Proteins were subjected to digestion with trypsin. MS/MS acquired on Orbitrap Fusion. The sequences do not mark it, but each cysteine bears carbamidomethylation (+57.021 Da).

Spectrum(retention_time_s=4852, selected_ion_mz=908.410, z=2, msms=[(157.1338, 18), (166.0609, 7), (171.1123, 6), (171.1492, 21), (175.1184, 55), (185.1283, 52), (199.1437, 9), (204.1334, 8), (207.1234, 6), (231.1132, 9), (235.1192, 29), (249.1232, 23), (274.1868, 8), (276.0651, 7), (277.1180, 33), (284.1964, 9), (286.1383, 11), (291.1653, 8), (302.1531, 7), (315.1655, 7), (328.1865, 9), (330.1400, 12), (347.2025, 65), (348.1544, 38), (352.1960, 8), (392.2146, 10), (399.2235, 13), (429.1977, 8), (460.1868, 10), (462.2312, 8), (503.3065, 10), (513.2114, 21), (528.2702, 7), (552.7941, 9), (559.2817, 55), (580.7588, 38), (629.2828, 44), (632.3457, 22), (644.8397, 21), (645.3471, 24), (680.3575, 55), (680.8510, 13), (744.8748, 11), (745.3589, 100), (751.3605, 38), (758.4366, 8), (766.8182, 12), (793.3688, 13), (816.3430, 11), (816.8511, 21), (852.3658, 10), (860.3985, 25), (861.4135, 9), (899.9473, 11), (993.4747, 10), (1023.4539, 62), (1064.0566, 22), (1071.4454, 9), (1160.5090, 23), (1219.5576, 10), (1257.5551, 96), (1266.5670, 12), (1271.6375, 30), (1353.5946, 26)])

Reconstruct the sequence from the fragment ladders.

A neutral mass of 1814.805 Da follows from the precursor at m/z 908.410 with charge 2+.

Start at 19.018 (water plus a proton) and follow the y series from the C-terminus:
y1 175.1184: +156.1006 = R
y3 347.2025: +172.0841 = maybe A + T; order not shown
y4 462.2312: +115.0287 = D
y5 559.2817: +97.0505 = P
y6 745.3589: +186.0772 = W
y7 860.3985: +115.0396 = D
y8 1023.4539: +163.0554 = Y
y9 1160.5090: +137.0551 = H
From: last y ion; to: whole peptide (MH+); difference: 655.30 = a gap, not read here

Here is the b series, read from the N-terminus and starting from a proton (1.007):
b2 185.1283: +184.1210 = maybe A + L/I; order not shown
b3 284.1964: +99.0681 = V
b4 399.2235: +115.0271 = D
b 793.3688: +394.1453 = a gap, not read here
b 1071.4454: +278.0766 = maybe D + Y, or M + M(+15.99); order not shown

b 399.2235 plus y 1160.5090 differs from the neutral mass plus two protons by 257.09 = maybe C(+57.02) + P, or E + Q; order not shown

Partial sequence: <gap 184.1210>VD<gap 257.09>HYDWPD<gap 172.0841>R.

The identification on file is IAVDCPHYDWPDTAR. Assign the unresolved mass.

The gap of 184.1210 is IA, calculated 184.121.
The gap of 257.09 is C(cam)P, calculated 257.083.
The gap of 172.0841 is TA, calculated 172.085.
The whole peptide comes to 1814.805 Da, against 1814.805 measured.

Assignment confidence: confident
What each peak is: {"y1": 175.1184, "y3": 347.2025, "y4": 462.2312, "y5": 559.2817, "y6": 745.3589, "y7": 860.3985, "y8": 1023.4539, "y9": 1160.5090, "y9 2+": 580.7588, "y12 2+": 766.8182, "y13 2+": 816.3430, "b2": 185.1283, "b3": 284.1964, "b4": 399.2235, "b7": 793.3688, "b9": 1071.4454, "a2": 157.1338, "int. AV": 171.1123, "int. PH-CO": 207.1234, "int. PH": 235.1192, "int. DC": 276.0651, "int. AVD": 286.1383, "int. PHYD": 513.2114, "y13 2+ 13C": 816.8511}